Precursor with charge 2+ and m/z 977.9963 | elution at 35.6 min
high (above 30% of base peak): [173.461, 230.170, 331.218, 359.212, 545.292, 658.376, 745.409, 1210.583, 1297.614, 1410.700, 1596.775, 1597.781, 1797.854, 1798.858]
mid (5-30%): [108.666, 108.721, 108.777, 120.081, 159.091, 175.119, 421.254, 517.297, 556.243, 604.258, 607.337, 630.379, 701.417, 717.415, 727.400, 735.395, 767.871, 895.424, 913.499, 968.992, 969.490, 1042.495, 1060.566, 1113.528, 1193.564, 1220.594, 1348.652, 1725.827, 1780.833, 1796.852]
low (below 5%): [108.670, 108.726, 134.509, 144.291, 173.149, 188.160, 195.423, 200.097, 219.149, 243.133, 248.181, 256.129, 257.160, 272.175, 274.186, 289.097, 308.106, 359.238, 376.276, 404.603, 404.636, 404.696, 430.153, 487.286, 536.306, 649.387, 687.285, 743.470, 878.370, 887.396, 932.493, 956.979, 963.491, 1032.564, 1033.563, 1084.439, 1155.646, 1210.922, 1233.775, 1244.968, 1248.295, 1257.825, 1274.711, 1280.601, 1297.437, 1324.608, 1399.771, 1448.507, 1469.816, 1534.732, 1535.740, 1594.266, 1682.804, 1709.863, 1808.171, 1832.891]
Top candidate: [TMT6plex]-EWISPAFC[Carbamidomethyl]QWFVR - 99%
Modified residues: a TMT 6/10/11-plex tag on the N-terminus and carbamidomethylation on C8 | Theoretical neutral mass: 1953.9763 Da | Mass error: +0.9 ppm | Matched intensity: 72% | Backbone bonds with an ion: 12 of 12 | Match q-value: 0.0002 | Precursor neutral mass: 1953.978 Da | Order not shown by the fragments: none
Interpreted peaks:
120.08	imm(F)
159.09	imm(W)
175.12	y1
230.17	whole tag
256.13	int SPA
257.16	y2-17
274.19	y2
289.10	int C[Carbamidomethyl]Q
308.11	int FC[Carbamidomethyl]
331.22	a1
359.21	b1
421.25	y3
517.30	a2
545.29	b2
604.26	int PAFC[Carbamidomethyl]Q
607.34	y4
630.38	a3
658.38	b3
717.42	a4
727.40	b4-18
735.40	y5
745.41	b4
895.42	y6
913.50	b6
968.99	p-18(2+)
969.49	p-17(2+)
1032.56	a7
1033.56	a7 M+1
1042.50	y7
1060.57	b7
1113.53	y8
1193.56	y9-17
1210.58	y9
1220.59	b8
1297.61	y10
1348.65	b9
1410.70	y11
1534.73	b10
1535.74	b10 M+1
1596.78	y12
1597.78	y12 M+1

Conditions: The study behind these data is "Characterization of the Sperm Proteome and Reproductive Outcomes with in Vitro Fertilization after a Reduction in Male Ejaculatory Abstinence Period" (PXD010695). Sample origin: Homo sapiens. Experimental condition: material: sperm from semen; clinical group: normal. Proteolysis was carried out with trypsin. MS instrument: Orbitrap Fusion | fragmentation: HCD.